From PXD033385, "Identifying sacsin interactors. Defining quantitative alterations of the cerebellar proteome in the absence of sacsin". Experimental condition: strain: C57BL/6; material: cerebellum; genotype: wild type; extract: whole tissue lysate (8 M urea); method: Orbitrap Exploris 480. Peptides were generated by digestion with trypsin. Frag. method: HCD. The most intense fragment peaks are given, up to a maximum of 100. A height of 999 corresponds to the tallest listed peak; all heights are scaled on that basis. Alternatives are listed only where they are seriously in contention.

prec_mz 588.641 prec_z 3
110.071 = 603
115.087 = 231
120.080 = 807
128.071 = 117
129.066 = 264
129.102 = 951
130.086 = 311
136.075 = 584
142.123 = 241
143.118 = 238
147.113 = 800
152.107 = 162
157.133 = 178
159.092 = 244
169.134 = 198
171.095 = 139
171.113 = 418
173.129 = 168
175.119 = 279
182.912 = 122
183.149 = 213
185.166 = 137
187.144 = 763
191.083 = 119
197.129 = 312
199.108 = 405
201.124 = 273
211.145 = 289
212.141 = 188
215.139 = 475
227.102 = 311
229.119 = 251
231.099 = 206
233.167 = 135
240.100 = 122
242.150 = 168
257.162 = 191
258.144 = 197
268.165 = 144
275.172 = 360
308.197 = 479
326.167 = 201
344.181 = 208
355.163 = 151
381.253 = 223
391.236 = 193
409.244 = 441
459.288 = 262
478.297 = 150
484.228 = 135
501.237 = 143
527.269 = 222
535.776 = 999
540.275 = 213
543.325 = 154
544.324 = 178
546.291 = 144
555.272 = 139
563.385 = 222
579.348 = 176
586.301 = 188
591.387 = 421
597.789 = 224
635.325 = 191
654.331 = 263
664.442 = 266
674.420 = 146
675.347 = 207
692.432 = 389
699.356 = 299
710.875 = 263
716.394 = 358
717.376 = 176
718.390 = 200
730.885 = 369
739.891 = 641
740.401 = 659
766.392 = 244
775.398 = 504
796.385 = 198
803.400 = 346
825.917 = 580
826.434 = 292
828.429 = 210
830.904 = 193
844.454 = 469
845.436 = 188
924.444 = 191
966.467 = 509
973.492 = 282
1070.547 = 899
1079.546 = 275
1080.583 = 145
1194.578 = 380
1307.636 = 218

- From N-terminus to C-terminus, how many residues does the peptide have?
  The peptide has 15 residues.

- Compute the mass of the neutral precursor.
  Computed: 1762.901 Da. Method: (m/z − 1.00728) × 3.

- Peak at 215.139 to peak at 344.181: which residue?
  A residue mass of 129.043, that of glutamate (E), matches the observed gap of 129.042.

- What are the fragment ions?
  y1-18 = 129.102 | y1-17 = 130.086 | imm Y = 136.075 | y1 = 147.113 | a2 = 187.144 | b2-18 = 197.129 | y2-17 = 201.124 | b2 = 215.139 | y3-18 = 257.162 | y3-17 = 258.144 | y3 = 275.172 | b3-18 = 326.167 | b3 = 344.181 | y9^2 = 540.275 | y5 = 546.291 | y10^2 = 597.789 | y11^2 = 654.331 | y6 = 675.347 | y12^2 = 710.875 | y13-18^2 = 766.392 | y13^2 = 775.398 | y7 = 803.400 | y14^2 = 825.917 | y8 = 966.467 | y9 = 1079.546 | y10 = 1194.578 | y11 = 1307.636

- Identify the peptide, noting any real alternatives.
  LTELLDLYQEDRGAK (0.99)
Likely also present: LGLPPLTPEQQEALQK, 3+, precursor 588.00. Ions: b2 = 171.113 | b4 = 381.253 | b6 = 591.387 | b7 = 692.432 | y6 = 716.394 | y7 = 844.454 | y8 = 973.492 | y9 = 1070.547